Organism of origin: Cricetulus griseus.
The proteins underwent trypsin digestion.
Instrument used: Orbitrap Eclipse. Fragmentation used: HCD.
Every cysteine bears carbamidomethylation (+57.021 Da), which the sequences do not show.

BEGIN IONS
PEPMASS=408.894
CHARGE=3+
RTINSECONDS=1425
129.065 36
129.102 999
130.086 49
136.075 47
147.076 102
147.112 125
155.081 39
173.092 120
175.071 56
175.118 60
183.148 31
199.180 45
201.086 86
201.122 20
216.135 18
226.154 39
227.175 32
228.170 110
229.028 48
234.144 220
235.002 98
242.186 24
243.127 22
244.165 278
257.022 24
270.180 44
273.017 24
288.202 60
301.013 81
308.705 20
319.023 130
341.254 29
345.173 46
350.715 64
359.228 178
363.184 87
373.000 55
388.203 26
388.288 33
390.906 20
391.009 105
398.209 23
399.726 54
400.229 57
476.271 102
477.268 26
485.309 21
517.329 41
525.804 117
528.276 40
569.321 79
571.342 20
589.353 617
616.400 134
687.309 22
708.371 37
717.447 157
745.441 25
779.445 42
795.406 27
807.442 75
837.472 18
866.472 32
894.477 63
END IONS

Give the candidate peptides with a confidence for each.
- SSGRPPSAAAVPK | 99%

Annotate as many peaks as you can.
| m/z | ion |
|---|---|
| 129.10 | y1-H2O |
| 130.09 | y1-NH3 |
| 147.08 | a2 |
| 147.11 | y1 |
| 175.07 | b2 |
| 226.15 | y2-H2O |
| 243.13 | b5^2+ |
| 244.17 | y2 |
| 485.31 | y5 |
| 525.80 | y11^2+ |
| 569.32 | y12^2+ |
| 837.47 | y9 |
Another precursor seems to contribute: VKLIESK [z=2] - b2 228.17, y2 234.14, b3 341.25, y3 363.18, y4 476.27, y5 589.35, y6 717.45